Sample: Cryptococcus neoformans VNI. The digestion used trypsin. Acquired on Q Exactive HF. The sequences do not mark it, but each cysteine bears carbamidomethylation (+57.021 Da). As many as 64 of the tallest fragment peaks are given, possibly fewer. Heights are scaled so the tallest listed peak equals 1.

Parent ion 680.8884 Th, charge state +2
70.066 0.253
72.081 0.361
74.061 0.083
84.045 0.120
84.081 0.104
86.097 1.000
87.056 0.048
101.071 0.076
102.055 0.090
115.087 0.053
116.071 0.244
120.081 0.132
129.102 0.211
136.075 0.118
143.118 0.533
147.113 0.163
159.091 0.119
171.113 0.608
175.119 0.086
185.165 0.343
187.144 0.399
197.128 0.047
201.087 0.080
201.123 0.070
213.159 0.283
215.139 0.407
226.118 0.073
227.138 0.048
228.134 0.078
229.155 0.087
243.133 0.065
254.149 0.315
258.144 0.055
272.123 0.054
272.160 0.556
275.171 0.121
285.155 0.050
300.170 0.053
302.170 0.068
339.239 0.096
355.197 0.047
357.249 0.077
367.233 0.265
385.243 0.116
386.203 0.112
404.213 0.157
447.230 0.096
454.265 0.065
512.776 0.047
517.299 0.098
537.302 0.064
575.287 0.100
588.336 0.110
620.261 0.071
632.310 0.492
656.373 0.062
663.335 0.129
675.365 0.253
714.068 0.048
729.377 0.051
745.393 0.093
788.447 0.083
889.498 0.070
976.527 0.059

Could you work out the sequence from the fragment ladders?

Charge 2+ and m/z 680.8884 put the neutral mass of the precursor at 1359.762 Da.

Here is the y series, read from the C-terminus and starting from water plus a proton (19.018):
y1 147.113: +128.095 = K
y2 275.171: +128.058 = Q
y3 404.213: +129.042 = E
y4 517.299: +113.086 = L/I
y5 588.336: +71.037 = A
y6 675.365: +87.029 = S
y7 788.447: +113.082 = L/I
y8 889.498: +101.051 = T
y9 976.527: +87.029 = S
From the end of the y ladder to the whole peptide (MH+): 384.24 = residues left unassigned

The b ions, taken from the N-terminus, build up from a proton (1.007):
b2 171.113: +170.106 = a gap, perhaps A + V, or G + L/I
b3 272.160: +101.047 = T
b4 385.243: +113.083 = L/I

Combined: {170.106}TLSTLSALEQK. These steps give only the mass of each gap. Read L as L or I.

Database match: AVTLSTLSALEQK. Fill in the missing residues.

Gap 170.106 -> AV (170.106)
The whole peptide comes to 1359.761 Da, against 1359.762 measured.

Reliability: very high
Peak identities:
mz,ion
86.097,Imm-L/I
171.113,b2
272.160,b3
143.118,a2
215.139,internal TL
187.144,internal TL-CO
72.081,Imm-V
254.149,b3-H2O
367.233,b4-H2O
675.365,y6
129.102,y1-H2O
147.113,y1
404.213,y3
275.171,y2
84.045,Imm-E-H2O
385.243,b4
386.203,y3-H2O
588.336,y5
84.081,Imm-K-NH3
517.299,y4
102.055,Imm-E
74.061,Imm-T
788.447,y7
357.249,a4
101.071,Imm-Q
889.498,y8
201.123,internal VT
302.170,internal TLS
243.133,internal LE
454.265,b5-H2O
976.527,y9
258.144,y2-NH3
197.128,internal TL-H2O